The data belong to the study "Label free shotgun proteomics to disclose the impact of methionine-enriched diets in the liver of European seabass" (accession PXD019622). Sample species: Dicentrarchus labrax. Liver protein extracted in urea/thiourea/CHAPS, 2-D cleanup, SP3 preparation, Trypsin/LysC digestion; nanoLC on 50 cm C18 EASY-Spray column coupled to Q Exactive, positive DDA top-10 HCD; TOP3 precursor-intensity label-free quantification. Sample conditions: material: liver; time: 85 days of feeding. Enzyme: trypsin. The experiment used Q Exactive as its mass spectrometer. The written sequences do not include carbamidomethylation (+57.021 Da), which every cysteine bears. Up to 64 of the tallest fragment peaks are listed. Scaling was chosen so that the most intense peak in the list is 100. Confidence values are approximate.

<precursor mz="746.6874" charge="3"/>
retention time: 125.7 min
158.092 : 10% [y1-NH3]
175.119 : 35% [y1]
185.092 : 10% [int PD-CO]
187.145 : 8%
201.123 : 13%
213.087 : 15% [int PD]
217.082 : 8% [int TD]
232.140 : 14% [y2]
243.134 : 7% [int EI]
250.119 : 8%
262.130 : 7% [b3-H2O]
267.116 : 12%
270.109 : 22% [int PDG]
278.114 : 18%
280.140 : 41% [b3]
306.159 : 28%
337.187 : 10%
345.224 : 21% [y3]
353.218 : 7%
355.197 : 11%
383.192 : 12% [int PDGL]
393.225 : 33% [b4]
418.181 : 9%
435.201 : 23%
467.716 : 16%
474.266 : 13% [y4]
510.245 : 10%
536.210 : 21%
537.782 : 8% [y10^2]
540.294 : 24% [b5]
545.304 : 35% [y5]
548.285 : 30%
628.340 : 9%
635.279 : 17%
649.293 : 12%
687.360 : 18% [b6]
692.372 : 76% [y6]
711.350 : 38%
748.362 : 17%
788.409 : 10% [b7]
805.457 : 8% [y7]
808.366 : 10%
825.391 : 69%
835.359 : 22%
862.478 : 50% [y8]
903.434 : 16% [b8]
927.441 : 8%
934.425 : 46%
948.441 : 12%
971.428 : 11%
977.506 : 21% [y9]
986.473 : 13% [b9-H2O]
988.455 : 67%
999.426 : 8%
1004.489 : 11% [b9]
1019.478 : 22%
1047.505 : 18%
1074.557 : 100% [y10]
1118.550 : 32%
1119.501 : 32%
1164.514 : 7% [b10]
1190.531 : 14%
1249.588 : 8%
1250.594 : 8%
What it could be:
* AAHIFFTDTCPDGLFAEIGR (confidence 0.90)
Formula: C101H148N26O30S; Mass error: -7.7 ppm; Share of listed intensity explained: 48%; Backbone bonds with an ion: 17 of 19; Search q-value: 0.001; Protein match: Syntaxin binding protein 2 (stxbp2, A0A8C4H195); Organism: Dicentrarchus labrax; Neutral mass: 2237.040 Da